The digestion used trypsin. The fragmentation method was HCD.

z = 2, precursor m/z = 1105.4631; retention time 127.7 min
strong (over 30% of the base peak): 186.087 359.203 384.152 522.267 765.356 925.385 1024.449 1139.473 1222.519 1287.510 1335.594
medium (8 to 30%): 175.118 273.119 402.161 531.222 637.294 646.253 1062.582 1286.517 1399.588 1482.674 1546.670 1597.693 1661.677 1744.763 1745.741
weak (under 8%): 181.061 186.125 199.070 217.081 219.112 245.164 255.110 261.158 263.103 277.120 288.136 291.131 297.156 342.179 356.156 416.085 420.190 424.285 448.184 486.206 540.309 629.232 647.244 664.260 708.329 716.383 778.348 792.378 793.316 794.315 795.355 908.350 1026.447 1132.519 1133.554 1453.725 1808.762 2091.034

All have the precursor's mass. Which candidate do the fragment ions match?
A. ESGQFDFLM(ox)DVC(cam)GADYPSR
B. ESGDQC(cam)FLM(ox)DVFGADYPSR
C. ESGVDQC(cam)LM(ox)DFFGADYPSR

ESGQFDFLM(ox)DVC(cam)GADYPSR, option A. In terms of matched b and y ions, the counts are 17 for A, 7 for B and 7 for C.

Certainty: 0.99
Annotation: {"y1": 175.118, "internal GQ": 186.087, "b2-H2O": 199.070, "b2": 217.081, "internal SGQ-H2O": 255.110, "internal FL": 261.158, "internal FD": 263.103, "internal SGQ": 273.119, "y3-NH3": 342.179, "y3": 359.203, "b4-H2O": 384.152, "b4": 402.161, "internal SGQF": 420.190, "internal GQFD": 448.184, "y4": 522.267, "b5-H2O": 531.222, "y5": 637.294, "b6-H2O": 646.253, "b6": 664.260, "y6": 708.329, "y7": 765.356, "b7-H2O": 793.316, "y8-NH3": 908.350, "y8": 925.385, "y9": 1024.449, "y10": 1139.473, "y11-CH4SO": 1222.519, "y11": 1286.517, "y11 iso1": 1287.510, "y12-CH4SO": 1335.594, "y12": 1399.588, "y13-CH4SO": 1482.674, "y13": 1546.670, "y14-CH4SO": 1597.693, "y14": 1661.677, "y15-CH4SO": 1744.763, "y15": 1808.762}